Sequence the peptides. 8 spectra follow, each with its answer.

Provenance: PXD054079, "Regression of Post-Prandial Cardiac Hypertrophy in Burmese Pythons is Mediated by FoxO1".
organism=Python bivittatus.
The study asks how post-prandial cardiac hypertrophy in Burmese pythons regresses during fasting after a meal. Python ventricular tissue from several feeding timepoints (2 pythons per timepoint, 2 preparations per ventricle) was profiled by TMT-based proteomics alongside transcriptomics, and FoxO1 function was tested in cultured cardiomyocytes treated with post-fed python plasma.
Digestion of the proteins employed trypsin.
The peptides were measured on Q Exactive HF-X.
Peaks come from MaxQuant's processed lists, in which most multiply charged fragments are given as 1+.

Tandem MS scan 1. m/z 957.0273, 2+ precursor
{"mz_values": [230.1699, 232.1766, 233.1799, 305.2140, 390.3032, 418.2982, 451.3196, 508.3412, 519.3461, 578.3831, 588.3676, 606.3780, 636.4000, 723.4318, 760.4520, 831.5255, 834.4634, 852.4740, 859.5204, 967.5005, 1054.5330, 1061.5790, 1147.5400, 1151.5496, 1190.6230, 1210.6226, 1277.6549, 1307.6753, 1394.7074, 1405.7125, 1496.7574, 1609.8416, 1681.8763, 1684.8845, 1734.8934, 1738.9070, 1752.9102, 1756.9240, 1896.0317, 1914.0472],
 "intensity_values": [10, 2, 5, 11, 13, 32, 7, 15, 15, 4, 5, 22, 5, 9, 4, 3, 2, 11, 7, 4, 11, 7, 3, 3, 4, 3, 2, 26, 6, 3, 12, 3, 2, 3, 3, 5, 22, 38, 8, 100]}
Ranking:
1) (tmtpro)-ITSPGVSDESQGK(tmtpro) (prob. 99%)
Monoisotopic mass: 1912.0399 Da; Precursor error: +0.1 ppm; Bonds covered: 12 of 12; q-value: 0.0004
Ion assignments: b1 (418.2982); y10 (1307.6753); b3 (606.3780); y2 (508.3412); b2 (519.3461); a1 (390.3032); whole tag (305.2140); y7 (1054.5330); y5 (852.4740); y4 (723.4318); b6 (859.5204); b8 (1061.5790); y1 (451.3196); y11 (1394.7074); b3-H2O (588.3676); y3 (636.4000); y6 (967.5005); b5 (760.4520); b9 (1190.6230); a3 (578.3831); y9 (1210.6226); a6 (831.5255); b11 (1405.7125); y5-H2O (834.4634); b10 (1277.6549)

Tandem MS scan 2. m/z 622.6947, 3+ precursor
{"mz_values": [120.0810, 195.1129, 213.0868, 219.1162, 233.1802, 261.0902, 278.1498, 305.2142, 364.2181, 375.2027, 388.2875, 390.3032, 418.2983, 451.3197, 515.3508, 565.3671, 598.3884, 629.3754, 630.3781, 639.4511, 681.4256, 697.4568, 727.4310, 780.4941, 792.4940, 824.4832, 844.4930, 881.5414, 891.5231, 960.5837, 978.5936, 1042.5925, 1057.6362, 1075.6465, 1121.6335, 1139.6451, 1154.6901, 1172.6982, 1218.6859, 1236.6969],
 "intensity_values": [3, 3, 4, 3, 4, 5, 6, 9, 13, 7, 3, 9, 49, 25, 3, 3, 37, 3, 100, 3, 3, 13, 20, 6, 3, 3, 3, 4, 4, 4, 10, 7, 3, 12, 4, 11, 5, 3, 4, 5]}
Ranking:
1) (tmtpro)-IPDPPPTM(ox)VFK(tmtpro) (prob. 99%)
Monoisotopic mass: 1865.0618 Da; Precursor error: +0.3 ppm; Bonds covered: 9 of 10; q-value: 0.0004
Ion assignments: b3 (630.3781); b1 (418.2983); y2 (598.3884); y1 (451.3197); b4 (727.4310); y3 (697.4568); y7-CH4SO (1075.6465); y7 (1139.6451); y6-CH4SO (978.5936); whole tag (305.2142); a1 (390.3032); y6 (1042.5925); y4-CH4SO (780.4941); y8 (1236.6969); y7-H2O (1121.6335); y5-CH4SO (881.5414); internal-PD (213.0868); y8-H2O (1218.6859); b2 (515.3508); y8-CH4SO (1172.6982); immonium F (120.0810); b5 (824.4832); y4 (844.4930); internal-PP (195.1129)

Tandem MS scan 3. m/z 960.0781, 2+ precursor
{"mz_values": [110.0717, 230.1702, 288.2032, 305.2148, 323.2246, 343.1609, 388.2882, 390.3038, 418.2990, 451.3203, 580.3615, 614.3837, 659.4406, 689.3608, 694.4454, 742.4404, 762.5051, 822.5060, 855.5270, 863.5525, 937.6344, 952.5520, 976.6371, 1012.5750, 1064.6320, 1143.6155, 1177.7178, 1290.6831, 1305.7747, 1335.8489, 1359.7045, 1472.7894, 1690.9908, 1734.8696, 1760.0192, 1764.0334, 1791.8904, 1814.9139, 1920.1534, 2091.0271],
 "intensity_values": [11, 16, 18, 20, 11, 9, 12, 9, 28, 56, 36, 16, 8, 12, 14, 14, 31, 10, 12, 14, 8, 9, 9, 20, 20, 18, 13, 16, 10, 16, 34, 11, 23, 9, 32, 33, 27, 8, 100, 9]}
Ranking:
1) (tmtpro)-LYLQELLQYK(tmtpro) (prob. 99%)
Monoisotopic mass: 1918.1425 Da; Precursor error: -0.4 ppm; Bonds covered: 7 of 9; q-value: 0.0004
Ion assignments: y1 (451.3203); b1 (418.2990); b6 (1064.6320); whole tag (305.2148); y2 (614.3837); b3 (694.4454); y3 (742.4404); b7 (1177.7178); y4 (855.5270); b8 (1305.7747); b4 (822.5060); a1 (390.3038)

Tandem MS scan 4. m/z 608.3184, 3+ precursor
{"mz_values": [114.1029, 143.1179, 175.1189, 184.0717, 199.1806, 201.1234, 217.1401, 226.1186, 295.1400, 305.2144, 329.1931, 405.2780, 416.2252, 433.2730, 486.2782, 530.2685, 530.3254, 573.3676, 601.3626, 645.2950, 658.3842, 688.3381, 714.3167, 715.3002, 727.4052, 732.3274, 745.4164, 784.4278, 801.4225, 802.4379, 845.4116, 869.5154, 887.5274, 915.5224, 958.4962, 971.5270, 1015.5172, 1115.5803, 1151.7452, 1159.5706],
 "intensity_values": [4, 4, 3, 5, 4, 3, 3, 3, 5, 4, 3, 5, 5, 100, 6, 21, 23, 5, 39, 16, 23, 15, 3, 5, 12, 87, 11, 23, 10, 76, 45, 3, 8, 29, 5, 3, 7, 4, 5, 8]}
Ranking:
1) (tmtpro)-QPAGSGLISNNSAM(ox)R (prob. 99%)
Monoisotopic mass: 1821.9328 Da; Precursor error: +0.3 ppm; Bonds covered: 8 of 14; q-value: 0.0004
Ion assignments: b1 (433.2730); b6 (802.4379); b3 (601.3626); b7 (915.5224); b6-H2O (784.4278); b2 (530.3254); b4 (658.3842); y5-CH4SO (530.2685); b5-H2O (727.4052); b5 (745.4164); a7 (887.5274); y4-CH4SO (416.2252); a1 (405.2780); a3 (573.3676); whole tag (305.2144); internal-PAG (226.1186); y1 (175.1189); internal-IS (201.1234); y3-CH4SO (329.1931)

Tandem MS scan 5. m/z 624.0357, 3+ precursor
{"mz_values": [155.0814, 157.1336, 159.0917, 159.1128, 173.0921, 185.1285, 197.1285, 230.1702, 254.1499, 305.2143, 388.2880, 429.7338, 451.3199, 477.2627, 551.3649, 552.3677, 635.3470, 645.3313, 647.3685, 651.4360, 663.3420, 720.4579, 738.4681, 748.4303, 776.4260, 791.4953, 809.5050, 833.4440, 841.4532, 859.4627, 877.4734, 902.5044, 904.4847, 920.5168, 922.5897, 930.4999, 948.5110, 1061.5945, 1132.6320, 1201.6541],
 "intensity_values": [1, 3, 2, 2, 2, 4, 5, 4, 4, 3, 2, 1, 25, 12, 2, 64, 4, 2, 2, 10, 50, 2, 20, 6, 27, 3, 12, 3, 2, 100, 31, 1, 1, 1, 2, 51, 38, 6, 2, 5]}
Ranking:
1) (tmtpro)-GDWITAIASVTK(tmtpro) (prob. 99%)
Monoisotopic mass: 1869.0857 Da; Precursor error: -0.2 ppm; Bonds covered: 10 of 11; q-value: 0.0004
Ion assignments: b5-H2O (859.4627); y2 (552.3677); b6-H2O (930.4999); b3 (663.3420); b6 (948.5110); b5 (877.4734); b4 (776.4260); y1 (451.3199); y4 (738.4681); y5 (809.5050); b2 (477.2627); y3 (651.4360); b7 (1061.5945); a4 (748.4303); b9-H2O (1201.6541); internal-AI (185.1285); a3 (635.3470); internal-AI-CO (157.1336); whole tag (305.2143); y5-H2O (791.4953); y4-H2O (720.4579); internal-TA (173.0921); immonium W (159.0917); b8 (1132.6320); y6 (922.5897); b3-H2O (645.3313); a6 (920.5168); internal-TA-H2O (155.0814)

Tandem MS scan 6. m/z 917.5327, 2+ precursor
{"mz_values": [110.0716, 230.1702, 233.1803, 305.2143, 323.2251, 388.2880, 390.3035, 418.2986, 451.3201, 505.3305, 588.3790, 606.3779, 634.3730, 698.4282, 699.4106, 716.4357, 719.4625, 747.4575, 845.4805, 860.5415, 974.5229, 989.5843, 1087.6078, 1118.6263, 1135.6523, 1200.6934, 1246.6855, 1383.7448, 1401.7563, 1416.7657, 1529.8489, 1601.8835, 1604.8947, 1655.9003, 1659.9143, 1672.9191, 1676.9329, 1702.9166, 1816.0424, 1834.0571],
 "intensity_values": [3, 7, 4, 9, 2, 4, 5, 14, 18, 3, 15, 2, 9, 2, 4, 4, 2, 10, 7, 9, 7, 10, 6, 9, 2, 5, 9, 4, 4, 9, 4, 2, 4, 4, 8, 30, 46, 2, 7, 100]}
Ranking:
1) (tmtpro)-LSELLEEQHK(tmtpro) (prob. 99%)
Monoisotopic mass: 1833.0493 Da; Precursor error: +0.8 ppm; Bonds covered: 9 of 9; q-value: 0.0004
Ion assignments: prec (1834.0571); y1 (451.3201); y2 (588.3790); b1 (418.2986); b4 (747.4575); b6 (989.5843); b3 (634.3730); y9 (1416.7657); b7 (1118.6263); b5 (860.5415); b8 (1246.6855); whole tag (305.2143); y4 (845.4805); y5 (974.5229); y6 (1087.6078); a1 (390.3035); y7 (1200.6934); y3 (716.4357); b9 (1383.7448); y3-NH3 (699.4106); b2 (505.3305); immonium H (110.0716); a3 (606.3779); y3-H2O (698.4282); a4 (719.4625)

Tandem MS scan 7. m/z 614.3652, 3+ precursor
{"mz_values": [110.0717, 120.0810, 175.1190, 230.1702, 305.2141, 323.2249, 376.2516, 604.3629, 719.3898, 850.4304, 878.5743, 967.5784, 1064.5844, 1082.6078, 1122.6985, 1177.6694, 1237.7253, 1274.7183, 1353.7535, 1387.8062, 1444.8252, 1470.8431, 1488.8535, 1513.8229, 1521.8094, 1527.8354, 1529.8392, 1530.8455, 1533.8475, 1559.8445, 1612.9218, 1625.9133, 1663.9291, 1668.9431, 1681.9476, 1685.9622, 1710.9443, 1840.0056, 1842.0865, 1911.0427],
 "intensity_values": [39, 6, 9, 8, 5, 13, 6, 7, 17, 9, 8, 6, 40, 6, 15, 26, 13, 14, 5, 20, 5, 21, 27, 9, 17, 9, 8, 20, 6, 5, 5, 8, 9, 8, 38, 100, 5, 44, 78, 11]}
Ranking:
1) (tmtpro)-ALDDMISALK(tmtpro)R (prob. 90%)
Monoisotopic mass: 1840.0737 Da; Precursor error: +0.0 ppm; Bonds covered: 6 of 10; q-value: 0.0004
Ion assignments: b4 (719.3898); y7 (1122.6985); y8 (1237.7253); b5 (850.4304); y1 (175.1190); y5 (878.5743); b3 (604.3629); b1 (376.2516); whole tag (305.2141)

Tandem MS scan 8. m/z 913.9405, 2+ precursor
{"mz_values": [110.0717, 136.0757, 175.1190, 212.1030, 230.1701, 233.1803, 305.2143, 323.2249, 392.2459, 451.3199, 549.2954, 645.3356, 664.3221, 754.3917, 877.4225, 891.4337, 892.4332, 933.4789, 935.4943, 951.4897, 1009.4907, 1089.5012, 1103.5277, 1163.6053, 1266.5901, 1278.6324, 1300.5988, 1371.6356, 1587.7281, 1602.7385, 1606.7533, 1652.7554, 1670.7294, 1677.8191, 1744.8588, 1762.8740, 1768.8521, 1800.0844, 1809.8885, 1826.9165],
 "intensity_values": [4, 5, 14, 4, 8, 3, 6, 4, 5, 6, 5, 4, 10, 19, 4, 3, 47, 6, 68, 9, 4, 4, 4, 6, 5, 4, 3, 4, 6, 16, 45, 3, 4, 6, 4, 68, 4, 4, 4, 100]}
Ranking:
1) (tmtpro)-SAM(ox)QGYDMSTFIR (prob. 90%)
Monoisotopic mass: 1825.8663 Da; Precursor error: +0.1 ppm; Bonds covered: 4 of 12; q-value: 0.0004
Ion assignments: y6 (754.3917); y1 (175.1190); whole tag (305.2143); b1 (392.2459); immonium Y (136.0757); b7-CH4SO (1009.4907); y9 (1089.5012); y12-CH4SO (1371.6356); y11-CH4SO (1300.5988); b12 (1652.7554)